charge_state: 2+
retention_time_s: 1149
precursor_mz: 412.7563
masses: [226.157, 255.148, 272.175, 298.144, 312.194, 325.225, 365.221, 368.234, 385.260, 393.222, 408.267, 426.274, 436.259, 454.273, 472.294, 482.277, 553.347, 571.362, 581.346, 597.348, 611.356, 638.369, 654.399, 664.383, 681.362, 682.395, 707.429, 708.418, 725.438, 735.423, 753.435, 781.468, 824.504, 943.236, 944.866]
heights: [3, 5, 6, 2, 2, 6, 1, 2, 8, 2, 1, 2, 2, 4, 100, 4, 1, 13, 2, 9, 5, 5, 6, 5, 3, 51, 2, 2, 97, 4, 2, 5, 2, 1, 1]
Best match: VPSRLPR
Estimated confidence: likely, 75%
Neutral mass: 823.498 Da
Ion assignments: 255.148 y2-NH3, 272.175 y2, 368.234 y3-NH3, 385.260 y3, 553.347 b5, 611.356 y5-NH3, 707.429 y6-H2O, 708.418 y6-NH3, 725.438 y6

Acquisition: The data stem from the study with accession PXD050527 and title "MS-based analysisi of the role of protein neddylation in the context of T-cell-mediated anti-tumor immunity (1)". The sample comes from Mus musculus. Proteins resolved by SDS-PAGE (4-12% Bis-Tris), SYPRO Ruby stained; each lane reduced, alkylated and in-gel trypsin digested; peptides analysed by LC-MS/MS on a timsTOF Pro. Digestion enzyme: trypsin. Run on timsTOF Pro.